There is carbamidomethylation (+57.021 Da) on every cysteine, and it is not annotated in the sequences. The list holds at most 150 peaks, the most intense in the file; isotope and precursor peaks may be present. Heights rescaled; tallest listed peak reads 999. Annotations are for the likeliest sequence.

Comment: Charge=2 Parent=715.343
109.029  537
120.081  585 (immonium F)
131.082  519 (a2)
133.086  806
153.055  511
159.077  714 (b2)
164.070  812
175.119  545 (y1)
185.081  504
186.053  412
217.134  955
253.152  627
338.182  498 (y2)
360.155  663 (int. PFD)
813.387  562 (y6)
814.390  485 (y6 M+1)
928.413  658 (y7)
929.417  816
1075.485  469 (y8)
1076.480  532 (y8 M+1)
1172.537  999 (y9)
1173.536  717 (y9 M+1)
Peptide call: SAVPFDFQAEYR
P(correct): 99%
PTMs: none; Formula: C66H92N16O20; Intensity explained: 57%; Observed mass: 1428.671 Da; Specificity: one end was not made by the enzyme; Order not fixed by the main ion series: S1-A2, F7-E10

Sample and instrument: The specimen is from Rattus norvegicus. Digestion protease: trypsin.